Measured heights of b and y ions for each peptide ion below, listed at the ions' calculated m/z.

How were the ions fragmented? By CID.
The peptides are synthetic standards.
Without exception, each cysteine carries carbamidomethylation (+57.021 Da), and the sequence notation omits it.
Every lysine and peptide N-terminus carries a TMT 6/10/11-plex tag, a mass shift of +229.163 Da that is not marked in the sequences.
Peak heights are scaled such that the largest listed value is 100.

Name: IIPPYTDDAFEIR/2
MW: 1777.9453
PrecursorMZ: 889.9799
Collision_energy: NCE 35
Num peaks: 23
288.203 5 y2
343.254 28 b1
456.338 48 b2
553.391 1 b3
564.314 1 y4
613.788 2 y10^2
635.351 27 y5
662.314 16 y11^2
718.856 1 y12^2
750.378 17 y6
813.507 2 b5
865.405 3 y7
966.453 3 y8
1029.582 8 b7
1129.516 4 y9
1144.609 16 b8
1215.646 2 b9
1226.569 9 y10
1323.622 100 y11
1362.714 1 b10
1436.706 15 y12
1491.757 6 b11
1604.841 2 b12

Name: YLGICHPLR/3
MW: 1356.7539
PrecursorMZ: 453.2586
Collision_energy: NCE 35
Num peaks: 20
175.119 9 y1
193.132 1 y3^2
261.661 10 y4^2
288.203 3 y2
341.676 16 y5^2
385.256 100 y3
393.234 3 b1
398.218 3 y6^2
426.729 1 y7^2
483.271 2 y8^2
487.260 11 b6^2
506.318 4 b2
522.315 48 y4
535.786 1 b7^2
563.339 43 b3
592.328 3 b8^2
676.423 43 b4
682.345 20 y5
836.454 30 b5
852.451 1 y7

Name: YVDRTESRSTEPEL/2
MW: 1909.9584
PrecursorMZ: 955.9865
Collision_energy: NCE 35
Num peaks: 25
358.197 4 y3
393.234 6 b1
492.302 5 b2
588.288 4 y5
607.329 59 b3
618.830 8 b8^2
652.826 28 y11^2
662.346 3 b9^2
675.320 1 y6
710.339 2 y12^2
712.870 10 b10^2
759.873 7 y13^2
763.430 19 b4
777.391 100 b11^2
825.918 7 b12^2
831.421 3 y7
864.478 3 b5
890.439 81 b13^2
918.453 47 y8
993.520 32 b6
1047.495 4 y9
1080.552 1 b7
1148.543 7 y10
1304.644 20 y11
1518.740 1 y13

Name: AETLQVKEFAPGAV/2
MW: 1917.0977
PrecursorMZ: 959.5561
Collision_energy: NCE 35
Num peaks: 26
301.207 1 b1
343.198 4 y4
414.235 2 y5
430.250 3 b2
531.298 2 b3
573.840 3 y9^2
614.887 5 b7^2
644.382 4 b4
679.408 19 b8^2
744.935 1 y12^2
752.942 46 b9^2
772.440 17 b5
788.461 100 b10^2
836.987 3 b11^2
865.498 12 b12^2
871.509 5 b6
901.017 25 b13^2
1047.604 4 y8
1146.672 2 y9
1228.767 2 b7
1274.731 2 y10
1357.809 2 b8
1387.815 1 y11
1488.862 1 y12
1504.878 2 b9
1575.915 7 b10

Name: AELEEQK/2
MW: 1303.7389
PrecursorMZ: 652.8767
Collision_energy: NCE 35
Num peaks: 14
301.207 37 b1
376.276 65 y1
381.713 8 y4^2
430.250 100 b2
438.255 5 y5^2
504.334 85 y2
543.334 50 b3
633.377 85 y3
672.377 87 b4
762.419 72 y4
801.419 83 b5
875.504 92 y5
929.478 42 b6
1004.546 39 y6